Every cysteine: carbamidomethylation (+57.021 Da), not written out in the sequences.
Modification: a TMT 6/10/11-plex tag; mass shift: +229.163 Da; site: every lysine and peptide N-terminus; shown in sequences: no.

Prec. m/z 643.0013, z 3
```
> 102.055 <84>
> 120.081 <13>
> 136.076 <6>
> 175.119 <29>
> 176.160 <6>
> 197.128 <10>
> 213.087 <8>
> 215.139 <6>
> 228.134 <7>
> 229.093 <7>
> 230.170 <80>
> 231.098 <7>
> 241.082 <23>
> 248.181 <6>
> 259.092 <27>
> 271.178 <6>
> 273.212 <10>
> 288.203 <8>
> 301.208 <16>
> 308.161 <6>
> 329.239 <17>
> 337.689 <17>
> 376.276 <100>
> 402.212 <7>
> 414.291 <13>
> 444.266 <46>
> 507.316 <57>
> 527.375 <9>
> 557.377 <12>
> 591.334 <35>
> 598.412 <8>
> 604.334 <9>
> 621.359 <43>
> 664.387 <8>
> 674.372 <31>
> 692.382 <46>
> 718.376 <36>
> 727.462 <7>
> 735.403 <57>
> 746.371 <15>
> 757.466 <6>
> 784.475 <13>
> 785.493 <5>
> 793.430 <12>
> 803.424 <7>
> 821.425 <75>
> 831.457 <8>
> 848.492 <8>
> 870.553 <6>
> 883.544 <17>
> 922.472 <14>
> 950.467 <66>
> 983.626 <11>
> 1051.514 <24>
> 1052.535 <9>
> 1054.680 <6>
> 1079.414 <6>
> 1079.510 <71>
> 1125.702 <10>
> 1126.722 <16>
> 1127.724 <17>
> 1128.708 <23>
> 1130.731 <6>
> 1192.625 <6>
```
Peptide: VDFTEEEINNMK
Posterior probability: 99%
Runners-up: nothing close
Modifications: only the fixed ones
Backbone bonds with an ion: 11 of 11
From protein: IQ motif containing GTPase activating protein 1 (Iqgap1, A0A8I6AJK7)
Protein positions: 294-305
Taxon: Rattus norvegicus
Residues the ladder does not order: none
Fragment matches:
102.055  imm(E)
120.081  imm(F)
213.087  int. TE-H2O
228.134  int. IN
229.093  int. NN
230.170  intact tag
231.098  int. TE
241.082  int. EE-H2O
259.092  int. EE
329.239  b1
376.276  y1
444.266  b2
507.316  y2
591.334  b3
604.334  y3-NH3
621.359  y3
664.387  a4
674.372  b4-H2O
692.382  b4
718.376  y4-NH3
735.403  y4
793.430  a5
821.425  b5
831.457  y5-NH3
848.492  y5
922.472  a6
950.467  b6
1051.514  a7
1079.510  b7

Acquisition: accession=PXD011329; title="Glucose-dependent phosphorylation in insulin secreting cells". The sample was prepared from Rattus norvegicus. Sample conditions: strain: INS-1E; material: cell lysate; medium: Krebs-Ringer bicarbonate HEPES buffer; multiplexed conditions: high glucose 16.7 mM and low glucose 2.5 mM at 5, 30 and 60 min. Proteins were cut into peptides with trypsin. Instrument of acquisition: LTQ Orbitrap Elite.